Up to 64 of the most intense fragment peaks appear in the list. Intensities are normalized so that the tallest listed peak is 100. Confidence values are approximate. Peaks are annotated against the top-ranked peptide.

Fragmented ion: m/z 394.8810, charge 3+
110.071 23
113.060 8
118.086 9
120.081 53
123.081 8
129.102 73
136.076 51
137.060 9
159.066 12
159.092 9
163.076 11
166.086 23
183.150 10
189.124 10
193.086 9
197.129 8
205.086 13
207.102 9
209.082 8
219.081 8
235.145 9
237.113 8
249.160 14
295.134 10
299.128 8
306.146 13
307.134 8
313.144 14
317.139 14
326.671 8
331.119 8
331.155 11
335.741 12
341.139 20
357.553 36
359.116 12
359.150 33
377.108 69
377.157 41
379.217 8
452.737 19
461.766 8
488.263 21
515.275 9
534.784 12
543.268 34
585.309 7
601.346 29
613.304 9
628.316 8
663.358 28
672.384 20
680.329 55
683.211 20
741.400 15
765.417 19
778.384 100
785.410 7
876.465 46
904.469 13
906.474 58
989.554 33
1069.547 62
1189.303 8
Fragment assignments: y1 +F at 166.086; y5 at 663.358; y6 +D at 778.384; y7 +K at 906.474; y8 +Y at 1069.547; b7 at 904.469; b7^2+ at 452.737; a2 at 249.160; a7 at 876.465; imm(F) at 120.081; imm(Y) at 136.076
Assignment: IYKDNRNLF (very strong, 99%)
PTMs: none
Calculated monoisotopic mass: 1181.6193 Da
Bonds covered: 6 of 8
Protein: Voltage-dependent calcium channel subunit alpha-2/delta-2 (CACNA2D2, Q9NY47)
Neutral mass: 1181.621 Da
Stretches of unproven order: N5-N7

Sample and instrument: Sampled organism(s): Homo sapiens. The sample: material: primary tumor tissue (colon); clinical group: mucinous adenocarcinoma; extract: HLA class I peptides (W6/32 immunoprecipitation). The peptides under study were measured in the absence of a protease digestion step. Acquired on Orbitrap Ascend.